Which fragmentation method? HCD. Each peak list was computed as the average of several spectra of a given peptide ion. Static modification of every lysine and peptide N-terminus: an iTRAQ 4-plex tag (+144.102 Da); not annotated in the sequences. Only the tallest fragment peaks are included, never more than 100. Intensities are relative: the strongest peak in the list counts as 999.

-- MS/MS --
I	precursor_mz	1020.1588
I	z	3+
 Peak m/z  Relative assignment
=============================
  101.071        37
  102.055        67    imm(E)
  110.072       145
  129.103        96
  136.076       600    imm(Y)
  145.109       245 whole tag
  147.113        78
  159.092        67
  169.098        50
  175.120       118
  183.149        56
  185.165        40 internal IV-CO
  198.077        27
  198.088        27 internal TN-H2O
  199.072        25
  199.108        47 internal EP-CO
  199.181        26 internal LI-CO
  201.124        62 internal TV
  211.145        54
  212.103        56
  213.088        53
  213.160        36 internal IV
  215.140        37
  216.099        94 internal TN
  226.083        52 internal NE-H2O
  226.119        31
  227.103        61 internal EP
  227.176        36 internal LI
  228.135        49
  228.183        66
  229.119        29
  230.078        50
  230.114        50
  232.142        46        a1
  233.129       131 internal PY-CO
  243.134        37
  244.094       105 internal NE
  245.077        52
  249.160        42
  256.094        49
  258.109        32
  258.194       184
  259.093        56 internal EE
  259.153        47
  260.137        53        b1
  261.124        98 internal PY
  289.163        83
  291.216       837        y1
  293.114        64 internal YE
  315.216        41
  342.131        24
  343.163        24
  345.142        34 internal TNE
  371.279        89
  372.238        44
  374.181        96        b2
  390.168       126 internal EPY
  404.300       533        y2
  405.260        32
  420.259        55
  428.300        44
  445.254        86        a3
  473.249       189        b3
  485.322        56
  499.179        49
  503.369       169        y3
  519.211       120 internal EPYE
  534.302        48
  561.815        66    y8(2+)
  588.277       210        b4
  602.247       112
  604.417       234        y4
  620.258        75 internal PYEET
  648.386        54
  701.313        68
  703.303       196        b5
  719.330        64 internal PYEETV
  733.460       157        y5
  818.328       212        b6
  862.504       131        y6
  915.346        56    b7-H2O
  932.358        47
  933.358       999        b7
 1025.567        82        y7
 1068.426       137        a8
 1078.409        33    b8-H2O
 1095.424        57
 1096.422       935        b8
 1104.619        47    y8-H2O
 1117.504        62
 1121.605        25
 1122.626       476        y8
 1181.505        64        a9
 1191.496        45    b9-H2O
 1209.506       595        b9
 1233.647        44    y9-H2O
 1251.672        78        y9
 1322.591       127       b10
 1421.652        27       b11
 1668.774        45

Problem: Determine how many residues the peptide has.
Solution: 24 residues long.

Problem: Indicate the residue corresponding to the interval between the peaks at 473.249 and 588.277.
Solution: The separation is 115.028, consistent with aspartate (D) at residue mass 115.027.

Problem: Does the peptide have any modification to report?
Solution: No, nothing to report.

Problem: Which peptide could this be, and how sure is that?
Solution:
* DNVDDDDYLIVNGTNEPYEETVIK	confident

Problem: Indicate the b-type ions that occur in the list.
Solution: b1, b2, b3, b4, b5, b6, b7, b8, b9, b10 and b11.